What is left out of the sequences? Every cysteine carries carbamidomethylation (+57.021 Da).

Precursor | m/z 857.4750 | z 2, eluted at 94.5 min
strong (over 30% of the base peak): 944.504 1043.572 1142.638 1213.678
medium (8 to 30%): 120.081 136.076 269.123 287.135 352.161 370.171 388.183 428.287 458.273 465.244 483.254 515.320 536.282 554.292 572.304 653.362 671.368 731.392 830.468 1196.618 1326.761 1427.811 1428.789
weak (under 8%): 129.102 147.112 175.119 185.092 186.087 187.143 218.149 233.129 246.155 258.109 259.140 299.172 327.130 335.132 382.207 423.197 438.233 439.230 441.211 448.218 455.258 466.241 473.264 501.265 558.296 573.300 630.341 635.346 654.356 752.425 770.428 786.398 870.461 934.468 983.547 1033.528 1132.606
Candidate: GGATTIAVVNVTDSPLAK
Match probability: 99%
Modified residues: none; Mass error: +2.7 ppm; Neutral mass: 1712.935 Da; Residues the ladder does not order: G1-A3, P15-L16
Peak assignments:
- 129.102: y1-H2O
- 147.112: y1
- 185.092: internal-SP
- 186.087: b3
- 218.149: y2
- 259.140: a4
- 269.123: b4-H2O
- 287.135: b4
- 370.171: b5-H2O
- 388.183: b5
- 428.287: y4
- 483.254: b6-H2O
- 501.265: b6
- 515.320: y5
- 554.292: b7-H2O
- 572.304: b7
- 630.341: y6
- 653.362: b8-H2O
- 671.368: b8
- 731.392: y7
- 752.425: b9-H2O
- 830.468: y8
- 944.504: y9
- 983.547: b11
- 1043.572: y10
- 1142.638: y11
- 1213.678: y12
- 1326.761: y13
- 1427.811: y14

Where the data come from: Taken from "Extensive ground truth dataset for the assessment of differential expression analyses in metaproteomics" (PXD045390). The proteins had been digested by trypsin. Instrument used: Orbitrap Exploris 480. Fragmentation used: HCD.